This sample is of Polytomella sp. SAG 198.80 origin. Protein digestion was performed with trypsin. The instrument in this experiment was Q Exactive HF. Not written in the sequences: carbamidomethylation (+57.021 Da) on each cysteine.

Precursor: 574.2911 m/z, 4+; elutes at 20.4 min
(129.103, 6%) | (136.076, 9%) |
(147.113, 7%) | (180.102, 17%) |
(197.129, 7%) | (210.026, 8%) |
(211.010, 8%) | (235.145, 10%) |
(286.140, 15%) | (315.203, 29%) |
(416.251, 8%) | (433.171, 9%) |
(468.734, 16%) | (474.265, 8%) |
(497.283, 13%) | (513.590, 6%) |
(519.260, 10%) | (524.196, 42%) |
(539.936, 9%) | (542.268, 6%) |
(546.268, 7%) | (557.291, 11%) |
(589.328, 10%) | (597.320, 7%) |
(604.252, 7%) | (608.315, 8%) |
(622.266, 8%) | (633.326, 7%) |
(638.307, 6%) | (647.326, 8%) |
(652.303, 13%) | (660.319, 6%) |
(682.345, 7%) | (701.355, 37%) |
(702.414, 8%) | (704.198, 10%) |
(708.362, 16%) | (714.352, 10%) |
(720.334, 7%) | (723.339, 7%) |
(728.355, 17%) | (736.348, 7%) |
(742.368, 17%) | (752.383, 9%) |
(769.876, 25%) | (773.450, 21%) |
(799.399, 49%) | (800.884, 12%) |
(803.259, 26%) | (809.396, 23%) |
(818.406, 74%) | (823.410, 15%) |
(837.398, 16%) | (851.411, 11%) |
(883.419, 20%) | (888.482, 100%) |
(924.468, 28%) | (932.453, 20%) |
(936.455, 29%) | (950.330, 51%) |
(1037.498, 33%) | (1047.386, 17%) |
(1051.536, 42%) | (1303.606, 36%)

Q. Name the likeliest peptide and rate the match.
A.
#1 IM(ox)GLDLPHGGHLTHGYYTPAK, probability 99%

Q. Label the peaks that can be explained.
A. y1-H2O = 129.103, immonium Y = 136.076, y1 = 147.113, b2-CH4SO = 197.129, internal GLD = 286.140, y3 = 315.203, y4 = 416.251, y8²⁺ = 468.734, y14³⁺ = 513.590, y9²⁺ = 519.260, b5 = 546.268, y13²⁺ = 701.355, y6 = 742.368, y14²⁺ = 769.876, y7 = 799.399, y15-H2O²⁺ = 809.396, y15²⁺ = 818.406, y17²⁺ = 932.453, y8 = 936.455, y9 = 1037.498

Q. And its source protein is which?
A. Serine hydroxymethyltransferase (PPAR00522_LOCUS6047, A0A7S0YGU1, Polytomella parva), residues 130 to 150; the same sequence is also encoded elsewhere (other genes: 1).